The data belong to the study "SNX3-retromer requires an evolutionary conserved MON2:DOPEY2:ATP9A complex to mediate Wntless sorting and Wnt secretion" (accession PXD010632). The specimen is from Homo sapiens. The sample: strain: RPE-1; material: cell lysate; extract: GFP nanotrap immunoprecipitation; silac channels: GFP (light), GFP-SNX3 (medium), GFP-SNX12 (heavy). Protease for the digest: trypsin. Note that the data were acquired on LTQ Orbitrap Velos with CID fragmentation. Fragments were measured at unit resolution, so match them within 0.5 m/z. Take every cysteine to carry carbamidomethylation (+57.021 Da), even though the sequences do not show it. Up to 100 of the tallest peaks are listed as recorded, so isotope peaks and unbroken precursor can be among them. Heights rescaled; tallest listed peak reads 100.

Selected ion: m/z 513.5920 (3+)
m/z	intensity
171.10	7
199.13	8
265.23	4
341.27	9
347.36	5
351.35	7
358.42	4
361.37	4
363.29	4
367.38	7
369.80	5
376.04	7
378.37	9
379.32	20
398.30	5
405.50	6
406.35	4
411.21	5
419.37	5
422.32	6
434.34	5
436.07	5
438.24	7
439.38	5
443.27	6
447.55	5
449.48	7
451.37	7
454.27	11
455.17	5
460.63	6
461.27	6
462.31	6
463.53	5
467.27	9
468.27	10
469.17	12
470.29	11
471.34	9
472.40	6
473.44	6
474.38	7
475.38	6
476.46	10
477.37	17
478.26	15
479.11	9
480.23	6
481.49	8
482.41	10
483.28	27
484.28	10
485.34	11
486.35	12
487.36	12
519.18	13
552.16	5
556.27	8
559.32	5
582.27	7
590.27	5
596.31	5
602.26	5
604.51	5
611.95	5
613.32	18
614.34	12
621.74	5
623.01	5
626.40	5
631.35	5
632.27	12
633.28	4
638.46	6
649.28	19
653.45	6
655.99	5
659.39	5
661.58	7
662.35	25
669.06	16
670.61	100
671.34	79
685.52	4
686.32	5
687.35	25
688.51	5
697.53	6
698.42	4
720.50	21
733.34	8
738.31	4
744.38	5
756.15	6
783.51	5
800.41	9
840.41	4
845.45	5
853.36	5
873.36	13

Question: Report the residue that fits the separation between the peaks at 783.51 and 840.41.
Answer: gap=56.90; residue=glycine (G); residue mass=57.02

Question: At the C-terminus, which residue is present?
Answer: Arginine (R).

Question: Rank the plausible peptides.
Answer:
  VVDNSALGNSPYHR(+10)	0.99

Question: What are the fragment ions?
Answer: 199.13 b2, 341.27 b7-18^2, 467.27 y3-18, 468.27 y3-17 or y8-18^2, 477.37 y8^2, 485.34 y3, 582.27 y4, 613.32 y11^2, 669.06 b13-18^2 or y5, 670.61 y12^2, 720.50 y13^2, 783.51 y6, 840.41 y7

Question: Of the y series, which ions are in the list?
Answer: y3, y4, y6, y7, y8, y11, y12 and y13.

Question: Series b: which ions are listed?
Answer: b2.

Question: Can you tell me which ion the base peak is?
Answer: Identity of m/z 670.61: y12^2 - the last 12 residues (DNSALGNSPYHR), charge 2+.